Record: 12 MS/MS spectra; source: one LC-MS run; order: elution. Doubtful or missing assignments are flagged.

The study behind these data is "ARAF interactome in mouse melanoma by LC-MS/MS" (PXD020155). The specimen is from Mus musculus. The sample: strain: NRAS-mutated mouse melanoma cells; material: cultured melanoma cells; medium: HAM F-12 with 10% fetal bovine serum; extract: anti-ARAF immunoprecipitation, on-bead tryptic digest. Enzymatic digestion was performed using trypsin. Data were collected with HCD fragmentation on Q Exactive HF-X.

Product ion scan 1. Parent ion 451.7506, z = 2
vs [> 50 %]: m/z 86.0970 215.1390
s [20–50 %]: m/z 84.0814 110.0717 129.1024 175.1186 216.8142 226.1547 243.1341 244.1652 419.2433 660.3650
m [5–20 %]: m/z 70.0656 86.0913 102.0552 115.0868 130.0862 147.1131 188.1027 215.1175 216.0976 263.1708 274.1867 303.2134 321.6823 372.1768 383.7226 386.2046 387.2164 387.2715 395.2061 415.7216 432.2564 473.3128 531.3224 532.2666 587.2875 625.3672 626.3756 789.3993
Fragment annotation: y1 +K at 147.11 | y2 +R at 303.21 | y3 +E at 432.26 | y4 +V at 531.32 | y5 +E at 660.37 | y6 +E at 789.40 | y6++ at 395.21 | b2 +LE at 243.13 | b3 +E at 372.18 | y1-H2O at 129.10 | y1-NH3 at 130.09 | y5-H2O++ at 321.68 | y6-H2O++ at 386.20 | a2 at 215.14 | immonium K-NH3 at 84.08 | immonium L/I at 86.10 | immonium E at 102.06
Plausible peptides:
1. LEEVERK [highly likely]
Bond coverage: 6 of 6
Neutral mass: 901.487 Da
Order not shown by the fragments: none

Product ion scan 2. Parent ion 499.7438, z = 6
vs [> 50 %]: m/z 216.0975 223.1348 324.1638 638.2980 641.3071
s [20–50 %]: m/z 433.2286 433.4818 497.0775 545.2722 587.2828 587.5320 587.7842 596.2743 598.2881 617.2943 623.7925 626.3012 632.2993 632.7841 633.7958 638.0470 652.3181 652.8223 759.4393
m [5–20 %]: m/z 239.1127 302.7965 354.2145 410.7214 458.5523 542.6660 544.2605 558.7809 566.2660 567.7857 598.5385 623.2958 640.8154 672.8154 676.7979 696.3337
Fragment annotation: no ion series assigned
Plausible peptides: not identified
Neutral mass: 2992.419 Da

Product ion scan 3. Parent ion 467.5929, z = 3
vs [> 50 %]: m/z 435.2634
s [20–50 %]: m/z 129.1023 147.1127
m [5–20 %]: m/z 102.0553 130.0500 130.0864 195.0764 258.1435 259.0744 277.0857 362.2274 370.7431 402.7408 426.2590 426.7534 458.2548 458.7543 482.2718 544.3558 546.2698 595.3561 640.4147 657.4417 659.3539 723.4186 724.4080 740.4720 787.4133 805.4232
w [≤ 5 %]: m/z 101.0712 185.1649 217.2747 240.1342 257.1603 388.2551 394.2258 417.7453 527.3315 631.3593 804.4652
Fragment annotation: y1 +K at 147.11 | y8++ at 458.25 | y1-H2O at 129.10 | y1-NH3 at 130.09 | a1 at 102.06
Plausible peptides:
1. EEVKSPVKEEVK [about even]
2. LEELRNQELQK selected as M+1 [less likely]
More than one peptide fits the precursor and some of the fragments.
Neutral mass: 1399.757 Da

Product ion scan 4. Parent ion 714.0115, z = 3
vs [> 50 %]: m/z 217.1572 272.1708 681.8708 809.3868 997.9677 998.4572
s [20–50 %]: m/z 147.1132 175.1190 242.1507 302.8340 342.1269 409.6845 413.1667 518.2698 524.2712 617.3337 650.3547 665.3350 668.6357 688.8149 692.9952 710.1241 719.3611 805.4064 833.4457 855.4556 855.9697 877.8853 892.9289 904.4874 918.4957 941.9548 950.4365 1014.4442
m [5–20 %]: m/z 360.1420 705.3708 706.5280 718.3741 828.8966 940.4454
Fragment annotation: no ion series assigned
Plausible peptides: unknown
Neutral mass: 2139.013 Da

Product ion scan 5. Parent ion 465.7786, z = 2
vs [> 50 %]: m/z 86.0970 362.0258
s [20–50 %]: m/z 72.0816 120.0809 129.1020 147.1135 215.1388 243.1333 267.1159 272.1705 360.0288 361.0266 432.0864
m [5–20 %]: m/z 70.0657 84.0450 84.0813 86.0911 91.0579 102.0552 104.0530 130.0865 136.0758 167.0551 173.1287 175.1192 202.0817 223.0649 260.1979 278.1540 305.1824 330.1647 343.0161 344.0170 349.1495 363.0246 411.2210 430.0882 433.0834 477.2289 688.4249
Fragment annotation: no ion series assigned
Plausible peptides: not identified
Neutral mass: 929.543 Da

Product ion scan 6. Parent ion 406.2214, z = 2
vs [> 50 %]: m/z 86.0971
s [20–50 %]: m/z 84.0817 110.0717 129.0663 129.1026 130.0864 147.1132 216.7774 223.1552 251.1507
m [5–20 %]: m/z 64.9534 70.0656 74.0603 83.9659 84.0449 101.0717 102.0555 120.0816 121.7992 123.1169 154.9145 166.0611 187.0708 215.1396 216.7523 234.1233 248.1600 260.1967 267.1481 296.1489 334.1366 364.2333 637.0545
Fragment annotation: no ion series assigned
Plausible peptides: none found
Neutral mass: 810.428 Da

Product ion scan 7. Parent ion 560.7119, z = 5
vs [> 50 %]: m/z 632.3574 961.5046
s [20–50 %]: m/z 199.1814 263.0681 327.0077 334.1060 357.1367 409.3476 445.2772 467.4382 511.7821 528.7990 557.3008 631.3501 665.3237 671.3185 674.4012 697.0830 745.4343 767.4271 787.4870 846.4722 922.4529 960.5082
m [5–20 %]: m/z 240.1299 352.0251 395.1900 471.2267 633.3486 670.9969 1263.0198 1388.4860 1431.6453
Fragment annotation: no ion series assigned
Plausible peptides: not identified
Neutral mass: 2798.523 Da

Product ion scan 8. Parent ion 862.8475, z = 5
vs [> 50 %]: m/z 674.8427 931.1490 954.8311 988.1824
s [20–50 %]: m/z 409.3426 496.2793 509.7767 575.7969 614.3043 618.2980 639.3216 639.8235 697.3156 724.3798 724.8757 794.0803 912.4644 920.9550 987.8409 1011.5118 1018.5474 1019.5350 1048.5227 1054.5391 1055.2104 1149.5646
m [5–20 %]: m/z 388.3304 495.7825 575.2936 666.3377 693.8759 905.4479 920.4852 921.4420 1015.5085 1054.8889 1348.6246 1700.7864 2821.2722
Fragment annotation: no ion series assigned
Plausible peptides: unassigned
Neutral mass: 4309.201 Da

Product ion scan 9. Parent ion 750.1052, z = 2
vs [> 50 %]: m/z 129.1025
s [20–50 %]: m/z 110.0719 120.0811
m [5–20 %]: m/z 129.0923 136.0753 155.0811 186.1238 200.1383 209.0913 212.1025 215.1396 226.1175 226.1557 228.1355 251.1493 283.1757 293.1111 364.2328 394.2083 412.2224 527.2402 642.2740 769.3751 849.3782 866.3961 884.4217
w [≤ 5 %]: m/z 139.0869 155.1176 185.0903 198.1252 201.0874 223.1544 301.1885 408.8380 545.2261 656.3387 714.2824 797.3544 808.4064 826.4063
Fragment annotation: no ion series assigned
Plausible peptides: no peptide assigned
Neutral mass: 1498.196 Da

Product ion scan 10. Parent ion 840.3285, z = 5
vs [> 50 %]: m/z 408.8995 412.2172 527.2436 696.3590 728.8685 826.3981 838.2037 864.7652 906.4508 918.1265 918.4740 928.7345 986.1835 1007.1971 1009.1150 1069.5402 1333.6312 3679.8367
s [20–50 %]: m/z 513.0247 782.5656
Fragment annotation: no ion series assigned
Plausible peptides: unidentified
Neutral mass: 4196.606 Da

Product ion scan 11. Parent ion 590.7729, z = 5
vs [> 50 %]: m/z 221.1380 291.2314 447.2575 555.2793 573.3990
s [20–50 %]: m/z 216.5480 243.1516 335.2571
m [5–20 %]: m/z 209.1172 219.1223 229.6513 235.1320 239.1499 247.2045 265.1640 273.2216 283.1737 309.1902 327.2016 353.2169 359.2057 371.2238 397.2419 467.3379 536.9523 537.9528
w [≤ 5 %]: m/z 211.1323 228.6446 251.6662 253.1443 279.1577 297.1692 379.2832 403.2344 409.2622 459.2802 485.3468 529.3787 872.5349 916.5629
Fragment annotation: no ion series assigned
Plausible peptides: no confident match
Neutral mass: 2948.828 Da

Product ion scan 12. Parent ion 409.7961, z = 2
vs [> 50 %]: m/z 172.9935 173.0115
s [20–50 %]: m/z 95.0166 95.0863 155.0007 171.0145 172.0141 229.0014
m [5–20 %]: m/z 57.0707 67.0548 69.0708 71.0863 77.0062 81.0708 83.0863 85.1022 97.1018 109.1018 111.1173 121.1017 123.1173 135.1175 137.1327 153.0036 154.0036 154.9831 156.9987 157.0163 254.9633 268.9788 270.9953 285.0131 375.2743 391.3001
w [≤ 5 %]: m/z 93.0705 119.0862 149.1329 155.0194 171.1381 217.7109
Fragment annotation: no ion series assigned
Plausible peptides: not identified
Neutral mass: 817.578 Da